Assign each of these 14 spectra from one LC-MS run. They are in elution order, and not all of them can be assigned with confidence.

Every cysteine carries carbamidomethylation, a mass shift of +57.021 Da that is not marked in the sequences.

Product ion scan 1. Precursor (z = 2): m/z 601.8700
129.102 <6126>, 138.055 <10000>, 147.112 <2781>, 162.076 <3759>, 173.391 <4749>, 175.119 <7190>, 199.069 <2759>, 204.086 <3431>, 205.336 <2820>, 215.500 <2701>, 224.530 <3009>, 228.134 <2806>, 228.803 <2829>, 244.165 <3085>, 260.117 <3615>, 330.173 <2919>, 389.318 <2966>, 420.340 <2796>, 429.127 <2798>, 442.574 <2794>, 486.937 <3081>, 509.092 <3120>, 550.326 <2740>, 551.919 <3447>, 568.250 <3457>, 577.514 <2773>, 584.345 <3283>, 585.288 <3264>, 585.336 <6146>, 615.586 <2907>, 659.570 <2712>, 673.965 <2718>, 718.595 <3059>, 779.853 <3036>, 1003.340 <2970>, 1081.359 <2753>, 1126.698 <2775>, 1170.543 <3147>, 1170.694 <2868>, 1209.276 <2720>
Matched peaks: nothing assigned
Proposed sequence: no confident match

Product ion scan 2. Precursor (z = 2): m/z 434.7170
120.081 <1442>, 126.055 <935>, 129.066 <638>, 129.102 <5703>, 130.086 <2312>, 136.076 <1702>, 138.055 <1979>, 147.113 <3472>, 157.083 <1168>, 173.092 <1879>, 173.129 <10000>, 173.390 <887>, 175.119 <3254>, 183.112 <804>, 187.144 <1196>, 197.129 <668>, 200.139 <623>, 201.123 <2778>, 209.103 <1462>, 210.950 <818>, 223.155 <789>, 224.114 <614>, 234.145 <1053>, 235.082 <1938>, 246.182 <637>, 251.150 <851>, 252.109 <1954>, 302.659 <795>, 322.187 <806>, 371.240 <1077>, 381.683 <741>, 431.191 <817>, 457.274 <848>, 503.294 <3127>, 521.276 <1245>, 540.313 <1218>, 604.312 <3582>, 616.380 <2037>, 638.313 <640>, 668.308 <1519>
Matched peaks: nothing assigned
Proposed sequence: not identified

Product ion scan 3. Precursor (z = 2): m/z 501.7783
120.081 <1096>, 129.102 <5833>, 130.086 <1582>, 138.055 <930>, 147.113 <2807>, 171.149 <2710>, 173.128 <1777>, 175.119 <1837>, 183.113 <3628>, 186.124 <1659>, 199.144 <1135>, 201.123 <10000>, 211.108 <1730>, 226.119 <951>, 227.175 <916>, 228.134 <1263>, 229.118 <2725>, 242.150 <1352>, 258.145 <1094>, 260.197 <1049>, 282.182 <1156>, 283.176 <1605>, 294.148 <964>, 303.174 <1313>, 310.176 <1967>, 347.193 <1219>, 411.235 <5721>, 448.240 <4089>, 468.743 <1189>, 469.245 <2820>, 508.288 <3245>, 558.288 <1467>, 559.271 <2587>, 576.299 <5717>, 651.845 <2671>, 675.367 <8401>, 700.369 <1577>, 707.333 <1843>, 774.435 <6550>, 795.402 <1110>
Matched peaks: 147.11 y1 +K; 347.19 y3 +AE; 448.24 y4 +T; 576.30 y5 +Q; 675.37 y6 +V; 774.44 y7 +V; 229.12 b2 +EV; 129.10 y1-H2O; 130.09 y1-NH3; 258.15 y2-H2O; 558.29 y5-H2O; 559.27 y5-NH3; 211.11 b2-H2O; 310.18 b3-H2O; 201.12 a2; 171.15 int. VV-CO; 199.14 int. VV; 228.13 int. VQ
Proposed sequence: EVVVQTAEK
Confidence: 98%

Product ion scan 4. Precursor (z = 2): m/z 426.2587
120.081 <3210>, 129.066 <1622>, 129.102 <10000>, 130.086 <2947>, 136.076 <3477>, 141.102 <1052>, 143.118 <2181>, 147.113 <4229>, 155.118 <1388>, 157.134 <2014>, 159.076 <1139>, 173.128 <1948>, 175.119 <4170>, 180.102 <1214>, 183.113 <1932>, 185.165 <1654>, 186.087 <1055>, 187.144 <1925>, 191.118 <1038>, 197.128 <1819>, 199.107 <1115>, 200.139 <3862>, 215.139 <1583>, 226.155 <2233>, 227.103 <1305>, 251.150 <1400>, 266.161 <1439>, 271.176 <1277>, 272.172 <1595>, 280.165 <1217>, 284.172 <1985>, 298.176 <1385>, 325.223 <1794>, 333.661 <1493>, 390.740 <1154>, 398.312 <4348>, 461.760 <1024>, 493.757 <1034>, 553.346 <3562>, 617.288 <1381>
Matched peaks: 147.11 y1 +K; 284.17 y2 +H; 553.35 y5 +GVI; 390.74 y8²⁺ +GGL; 129.07 b2 +AG; 186.09 b3 +G; 129.10 y1-H2O; 130.09 y1-NH3; 266.16 y2-H2O
Proposed sequence: AGGLGVIHK
Confidence: 90%

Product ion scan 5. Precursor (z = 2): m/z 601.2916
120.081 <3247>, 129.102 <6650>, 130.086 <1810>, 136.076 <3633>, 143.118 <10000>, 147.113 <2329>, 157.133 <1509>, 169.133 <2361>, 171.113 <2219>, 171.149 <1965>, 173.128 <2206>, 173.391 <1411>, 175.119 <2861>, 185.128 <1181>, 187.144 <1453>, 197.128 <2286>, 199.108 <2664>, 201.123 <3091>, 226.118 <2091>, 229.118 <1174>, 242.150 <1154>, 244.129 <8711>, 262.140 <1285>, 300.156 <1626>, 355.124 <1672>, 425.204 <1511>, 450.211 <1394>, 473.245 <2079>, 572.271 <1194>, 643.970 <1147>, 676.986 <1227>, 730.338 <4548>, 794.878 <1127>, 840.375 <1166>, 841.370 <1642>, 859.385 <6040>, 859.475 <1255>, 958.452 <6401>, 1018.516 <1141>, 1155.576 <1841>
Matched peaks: 147.11 y1 +K; 262.14 y2 +D; 425.20 y3 +Y; 572.27 y4 +F; 730.34 y6 +GT; 859.39 y7 +E; 958.45 y8 +V; 244.13 b3 +SGV; 129.10 y1-H2O; 130.09 y1-NH3; 841.37 y7-H2O; 226.12 b3-H2O; 201.12 int. VE-CO; 229.12 int. VE; 120.08 Imm-F; 136.08 Imm-Y
Proposed sequence: SGVVEGTFYDK
Confidence: 99%

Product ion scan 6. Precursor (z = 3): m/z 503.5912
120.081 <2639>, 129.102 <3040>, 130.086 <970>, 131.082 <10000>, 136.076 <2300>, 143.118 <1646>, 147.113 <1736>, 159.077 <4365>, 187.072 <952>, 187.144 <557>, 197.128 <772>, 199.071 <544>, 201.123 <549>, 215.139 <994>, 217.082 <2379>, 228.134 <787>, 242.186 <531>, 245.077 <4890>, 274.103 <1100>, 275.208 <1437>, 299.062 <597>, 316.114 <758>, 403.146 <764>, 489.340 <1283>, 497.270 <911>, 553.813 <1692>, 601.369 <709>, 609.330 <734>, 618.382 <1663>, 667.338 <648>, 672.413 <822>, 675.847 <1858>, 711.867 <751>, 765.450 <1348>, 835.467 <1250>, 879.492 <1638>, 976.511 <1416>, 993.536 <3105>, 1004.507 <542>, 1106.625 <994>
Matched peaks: nothing assigned
Proposed sequence: no confident match

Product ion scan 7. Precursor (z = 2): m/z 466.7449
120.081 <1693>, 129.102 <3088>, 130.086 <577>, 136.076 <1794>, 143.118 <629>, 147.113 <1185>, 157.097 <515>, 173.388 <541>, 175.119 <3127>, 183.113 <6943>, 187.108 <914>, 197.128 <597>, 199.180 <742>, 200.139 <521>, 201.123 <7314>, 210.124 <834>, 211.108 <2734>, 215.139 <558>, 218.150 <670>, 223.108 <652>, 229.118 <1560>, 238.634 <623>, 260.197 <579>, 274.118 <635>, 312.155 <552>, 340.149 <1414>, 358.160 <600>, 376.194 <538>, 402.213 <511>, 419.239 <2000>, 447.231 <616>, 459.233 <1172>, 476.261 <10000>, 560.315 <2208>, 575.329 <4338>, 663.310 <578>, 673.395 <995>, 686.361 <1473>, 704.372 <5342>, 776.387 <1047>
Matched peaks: nothing assigned
Proposed sequence: unidentified

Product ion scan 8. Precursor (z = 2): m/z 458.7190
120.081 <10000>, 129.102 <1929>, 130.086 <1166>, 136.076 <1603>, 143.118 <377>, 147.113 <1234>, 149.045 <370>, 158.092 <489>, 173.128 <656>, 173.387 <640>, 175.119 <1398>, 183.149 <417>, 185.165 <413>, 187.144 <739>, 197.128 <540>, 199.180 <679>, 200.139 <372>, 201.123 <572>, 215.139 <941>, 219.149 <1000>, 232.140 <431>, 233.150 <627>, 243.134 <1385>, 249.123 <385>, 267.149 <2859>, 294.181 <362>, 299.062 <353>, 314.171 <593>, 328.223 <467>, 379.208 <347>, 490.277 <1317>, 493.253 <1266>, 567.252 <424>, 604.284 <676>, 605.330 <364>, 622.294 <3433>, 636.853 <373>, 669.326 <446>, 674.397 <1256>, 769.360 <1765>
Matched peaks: nothing assigned
Proposed sequence: unknown

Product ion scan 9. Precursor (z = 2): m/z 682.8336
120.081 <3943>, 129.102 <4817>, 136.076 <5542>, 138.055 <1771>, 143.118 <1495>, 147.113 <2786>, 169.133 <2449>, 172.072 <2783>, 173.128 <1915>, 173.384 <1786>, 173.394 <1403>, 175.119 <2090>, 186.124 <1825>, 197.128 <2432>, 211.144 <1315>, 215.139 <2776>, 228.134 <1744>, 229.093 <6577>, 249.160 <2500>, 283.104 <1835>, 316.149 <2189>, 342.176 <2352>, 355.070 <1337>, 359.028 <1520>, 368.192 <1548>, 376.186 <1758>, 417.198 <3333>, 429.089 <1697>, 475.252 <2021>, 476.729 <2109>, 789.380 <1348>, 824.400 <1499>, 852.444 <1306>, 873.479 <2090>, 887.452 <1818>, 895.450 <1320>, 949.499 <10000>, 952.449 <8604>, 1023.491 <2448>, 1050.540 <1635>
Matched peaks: 147.11 y1 +K; 952.45 y9; 476.73 y9²⁺; 1023.49 y10 +A; 172.07 b2 +NG; 229.09 b3 +G; 342.18 b4 +I; 129.10 y1-H2O; 316.15 y3-NH3; 228.13 int. GGI; 120.08 Imm-F
Proposed sequence: NGGIAPGGFNFDAK
Confidence: 45%
Other contenders: NGGLAPGGFNFDAK (45%)
These differ only by I and L, which have the same mass.

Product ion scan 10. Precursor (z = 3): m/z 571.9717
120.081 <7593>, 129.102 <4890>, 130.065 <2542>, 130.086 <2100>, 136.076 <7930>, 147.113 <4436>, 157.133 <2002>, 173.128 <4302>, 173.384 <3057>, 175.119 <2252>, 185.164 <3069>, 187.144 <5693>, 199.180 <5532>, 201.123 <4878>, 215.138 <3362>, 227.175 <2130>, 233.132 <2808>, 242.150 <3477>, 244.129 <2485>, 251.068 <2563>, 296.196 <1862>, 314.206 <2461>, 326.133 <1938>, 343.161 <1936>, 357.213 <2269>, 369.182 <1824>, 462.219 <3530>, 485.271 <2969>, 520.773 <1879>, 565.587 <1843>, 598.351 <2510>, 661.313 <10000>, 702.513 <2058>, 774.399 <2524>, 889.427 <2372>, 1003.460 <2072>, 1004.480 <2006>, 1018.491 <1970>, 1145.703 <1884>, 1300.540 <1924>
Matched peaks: 147.11 y1 +K; 462.22 y4 +DAE; 661.31 y6 +AQ; 774.40 y7 +L; 889.43 y8 +D; 1003.46 y9 +N; 242.15 b2 +IQ; 485.27 b5 +SGV; 598.35 b6 +L; 129.10 y1-H2O; 130.09 y1-NH3; 244.13 int. SGV; 343.16 int. LND; 357.21 int. SGVL
Proposed sequence: IQSGVLLNDLAQDAEK
Confidence: 99%

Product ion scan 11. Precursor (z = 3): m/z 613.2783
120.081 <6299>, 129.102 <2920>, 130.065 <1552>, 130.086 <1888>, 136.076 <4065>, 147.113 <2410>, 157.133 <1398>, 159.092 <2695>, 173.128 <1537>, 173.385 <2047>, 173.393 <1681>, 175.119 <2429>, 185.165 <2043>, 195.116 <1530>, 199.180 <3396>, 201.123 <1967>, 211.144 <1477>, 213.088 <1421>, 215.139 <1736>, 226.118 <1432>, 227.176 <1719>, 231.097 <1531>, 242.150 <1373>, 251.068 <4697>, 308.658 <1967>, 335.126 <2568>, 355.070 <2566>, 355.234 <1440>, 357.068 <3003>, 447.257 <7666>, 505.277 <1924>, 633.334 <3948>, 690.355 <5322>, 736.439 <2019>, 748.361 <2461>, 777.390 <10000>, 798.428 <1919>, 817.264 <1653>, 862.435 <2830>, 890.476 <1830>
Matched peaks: nothing assigned
Proposed sequence: unidentified

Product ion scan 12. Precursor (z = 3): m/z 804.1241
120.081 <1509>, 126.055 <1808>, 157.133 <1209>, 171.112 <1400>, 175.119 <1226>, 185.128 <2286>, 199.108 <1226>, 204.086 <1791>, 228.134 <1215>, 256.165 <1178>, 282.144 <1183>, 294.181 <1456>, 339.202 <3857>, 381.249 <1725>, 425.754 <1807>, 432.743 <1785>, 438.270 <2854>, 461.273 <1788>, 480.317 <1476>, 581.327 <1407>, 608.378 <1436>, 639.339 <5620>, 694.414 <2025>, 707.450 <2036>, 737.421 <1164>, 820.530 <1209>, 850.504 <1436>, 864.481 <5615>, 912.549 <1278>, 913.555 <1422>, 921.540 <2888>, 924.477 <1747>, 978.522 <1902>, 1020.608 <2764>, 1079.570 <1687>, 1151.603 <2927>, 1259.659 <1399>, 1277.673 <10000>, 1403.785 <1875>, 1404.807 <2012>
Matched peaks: 294.18 y2 +FK; 864.48 y8; 432.74 y8²⁺; 978.52 y9 +N; 1079.57 y10 +T; 1277.67 y12 +PT; 639.34 y12²⁺; 185.13 b2 +IA; 581.33 b6; 850.50 b9 +VVA; 921.54 b10 +A; 1020.61 b11 +V; 461.27 y4-NH3; 1259.66 y12-H2O; 157.13 a2; 171.11 int. IG; 199.11 int. PT; 256.17 int. GVV; 381.25 int. AVIP; 120.08 Imm-F
Proposed sequence: IAEPIGVVAAVIPTTNPTSTAIFK
Confidence: 85%

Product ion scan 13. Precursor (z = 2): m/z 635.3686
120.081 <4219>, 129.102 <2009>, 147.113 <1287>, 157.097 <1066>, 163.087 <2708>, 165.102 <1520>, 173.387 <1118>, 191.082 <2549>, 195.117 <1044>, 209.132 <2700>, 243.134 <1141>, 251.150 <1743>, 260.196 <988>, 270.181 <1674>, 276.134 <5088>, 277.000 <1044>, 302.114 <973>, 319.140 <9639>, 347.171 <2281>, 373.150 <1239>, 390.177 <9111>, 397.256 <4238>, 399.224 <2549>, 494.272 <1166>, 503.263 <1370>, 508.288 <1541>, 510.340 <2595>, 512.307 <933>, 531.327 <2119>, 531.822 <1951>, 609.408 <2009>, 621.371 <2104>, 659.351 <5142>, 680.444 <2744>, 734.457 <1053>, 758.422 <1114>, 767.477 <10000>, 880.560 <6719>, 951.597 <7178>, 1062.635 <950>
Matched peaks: nothing assigned
Proposed sequence: not identified

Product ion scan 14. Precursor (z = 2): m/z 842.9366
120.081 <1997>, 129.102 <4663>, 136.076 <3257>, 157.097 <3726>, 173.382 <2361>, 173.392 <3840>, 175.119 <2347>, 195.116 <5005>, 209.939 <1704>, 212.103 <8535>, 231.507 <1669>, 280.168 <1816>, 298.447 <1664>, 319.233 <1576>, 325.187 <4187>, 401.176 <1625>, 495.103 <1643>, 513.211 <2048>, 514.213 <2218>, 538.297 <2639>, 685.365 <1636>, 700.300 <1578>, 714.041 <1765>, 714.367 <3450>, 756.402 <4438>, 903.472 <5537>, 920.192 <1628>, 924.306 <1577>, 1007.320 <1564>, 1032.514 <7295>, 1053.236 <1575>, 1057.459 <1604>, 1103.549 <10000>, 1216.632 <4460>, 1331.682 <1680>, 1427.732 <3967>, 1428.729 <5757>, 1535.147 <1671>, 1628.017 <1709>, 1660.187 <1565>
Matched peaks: nothing assigned
Proposed sequence: unknown

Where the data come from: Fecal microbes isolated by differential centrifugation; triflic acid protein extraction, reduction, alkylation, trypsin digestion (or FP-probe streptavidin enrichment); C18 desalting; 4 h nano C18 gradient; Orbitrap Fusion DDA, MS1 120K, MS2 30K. The sample: organism: human gut microbiota; material: fecal microbes (stool). Protease for the digest: trypsin. Data were collected with HCD fragmentation on Orbitrap Fusion.